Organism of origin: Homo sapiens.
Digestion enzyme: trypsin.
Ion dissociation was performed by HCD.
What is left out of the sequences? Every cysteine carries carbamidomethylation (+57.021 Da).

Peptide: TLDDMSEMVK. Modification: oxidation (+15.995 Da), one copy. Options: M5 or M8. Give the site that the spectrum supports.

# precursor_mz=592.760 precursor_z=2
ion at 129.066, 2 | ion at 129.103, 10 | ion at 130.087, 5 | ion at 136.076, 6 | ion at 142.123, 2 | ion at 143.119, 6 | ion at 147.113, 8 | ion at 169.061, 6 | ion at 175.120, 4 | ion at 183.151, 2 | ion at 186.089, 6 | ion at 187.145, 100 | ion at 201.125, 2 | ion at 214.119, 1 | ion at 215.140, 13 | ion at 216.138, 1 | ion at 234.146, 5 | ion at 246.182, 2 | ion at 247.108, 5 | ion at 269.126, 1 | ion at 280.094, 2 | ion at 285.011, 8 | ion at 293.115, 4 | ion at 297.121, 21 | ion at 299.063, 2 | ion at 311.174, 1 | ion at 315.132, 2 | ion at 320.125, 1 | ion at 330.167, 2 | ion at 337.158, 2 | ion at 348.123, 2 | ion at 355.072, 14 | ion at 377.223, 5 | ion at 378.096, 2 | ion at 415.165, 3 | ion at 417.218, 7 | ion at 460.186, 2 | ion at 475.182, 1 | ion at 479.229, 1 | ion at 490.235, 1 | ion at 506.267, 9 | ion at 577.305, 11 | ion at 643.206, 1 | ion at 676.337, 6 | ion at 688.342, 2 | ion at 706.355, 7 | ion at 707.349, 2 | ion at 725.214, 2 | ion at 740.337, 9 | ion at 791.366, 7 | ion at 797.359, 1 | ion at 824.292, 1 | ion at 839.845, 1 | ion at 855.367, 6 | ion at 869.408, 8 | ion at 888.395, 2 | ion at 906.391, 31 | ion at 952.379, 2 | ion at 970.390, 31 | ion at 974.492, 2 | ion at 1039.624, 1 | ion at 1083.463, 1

Site = M5; peptide = TLDDM[Oxidation]SEMVK. Supporting ion data: y3 at 377.223 and y4 at 506.267. Fit: M5, not M8.

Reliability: probable, 90%
Peak labels:
m/z 147.113: y1 +K
m/z 246.182: y2 +V
m/z 377.223: y3 +M
m/z 506.267: y4 +E
m/z 740.337: y6 +M[Oxidation]S
m/z 855.367: y7 +D
m/z 970.390: y8 +D
m/z 215.140: b2 +TL
m/z 330.167: b3 +D
m/z 129.103: y1-H2O
m/z 130.087: y1-NH3
m/z 676.337: y6-CH4SO
m/z 791.366: y7-CH4SO
m/z 906.391: y8-CH4SO
m/z 952.379: y8-H2O
m/z 187.145: a2
m/z 348.123: int. SEM
m/z 378.096: int. DDM[Oxidation]